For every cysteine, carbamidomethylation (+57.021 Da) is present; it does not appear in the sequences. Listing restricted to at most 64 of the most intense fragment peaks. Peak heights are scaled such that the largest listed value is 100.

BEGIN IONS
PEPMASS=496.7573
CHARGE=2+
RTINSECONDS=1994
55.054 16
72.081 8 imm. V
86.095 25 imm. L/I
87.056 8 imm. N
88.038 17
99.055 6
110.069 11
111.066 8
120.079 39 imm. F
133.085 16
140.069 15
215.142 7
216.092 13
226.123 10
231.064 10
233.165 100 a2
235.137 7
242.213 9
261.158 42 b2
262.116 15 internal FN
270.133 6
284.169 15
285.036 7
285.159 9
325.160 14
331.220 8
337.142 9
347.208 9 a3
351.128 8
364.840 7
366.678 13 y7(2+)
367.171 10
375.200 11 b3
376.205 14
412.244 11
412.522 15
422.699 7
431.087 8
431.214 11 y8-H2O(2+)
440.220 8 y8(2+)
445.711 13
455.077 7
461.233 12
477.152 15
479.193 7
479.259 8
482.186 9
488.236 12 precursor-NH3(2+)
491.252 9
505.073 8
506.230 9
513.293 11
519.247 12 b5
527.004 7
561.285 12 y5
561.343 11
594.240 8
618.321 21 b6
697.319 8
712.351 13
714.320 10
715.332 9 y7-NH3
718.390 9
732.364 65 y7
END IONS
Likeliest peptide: LFNGSVAER, probability 0.90
Mods: none | Elemental formula: C43H69N13O14 | Theoretical neutral mass: 991.5087 Da | Precursor mass error: -8.7 ppm | Share of listed intensity explained: 47% | Backbone bonds with an ion: 6 of 8 | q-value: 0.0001 | Measured neutral mass: 991.500 Da

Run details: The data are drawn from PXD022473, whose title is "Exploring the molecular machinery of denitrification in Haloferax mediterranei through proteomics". The sample originates from Haloferax mediterranei ATCC 33500. Recorded for this sample: strain: R-4 (ATCC 33500); material: membrane fraction (detergent micelles); genotype: wild type; treatment: anaerobic with 50 mM nitrate (denitrifying); time: 6 days anaerobic incubation; medium: 20% salt water with 0.5% yeast extract; extract: Triton X-100 solubilised membrane proteins; method: reversed-phase peptide LC, positive ESI QTOF, Auto MS/MS. Digestion enzyme: trypsin. Fragmentation: CID.